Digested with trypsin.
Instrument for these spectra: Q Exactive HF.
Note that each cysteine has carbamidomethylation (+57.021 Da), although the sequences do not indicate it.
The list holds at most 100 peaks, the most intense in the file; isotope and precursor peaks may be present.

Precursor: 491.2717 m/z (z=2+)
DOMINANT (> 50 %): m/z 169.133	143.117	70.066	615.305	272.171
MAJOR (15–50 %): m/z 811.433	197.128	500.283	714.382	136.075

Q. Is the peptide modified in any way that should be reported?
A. No reportable modification.

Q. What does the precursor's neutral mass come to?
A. 980.529 Da, the result of (m/z minus 1.00728) times 2.

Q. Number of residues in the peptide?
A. Residues: 9.

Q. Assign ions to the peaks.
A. 272.171 (y2+ +PR), 500.283 (y4+ +VE), 615.305 (y5+ +D), 714.382 (y6+ +V), 811.433 (y7+ +P), 143.117 (a2+), 169.133 (int(PV-CO)), 197.128 (int(PV)), 70.066 (imm. P)

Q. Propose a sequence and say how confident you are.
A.
* GIPVDVEPR - confident, 99%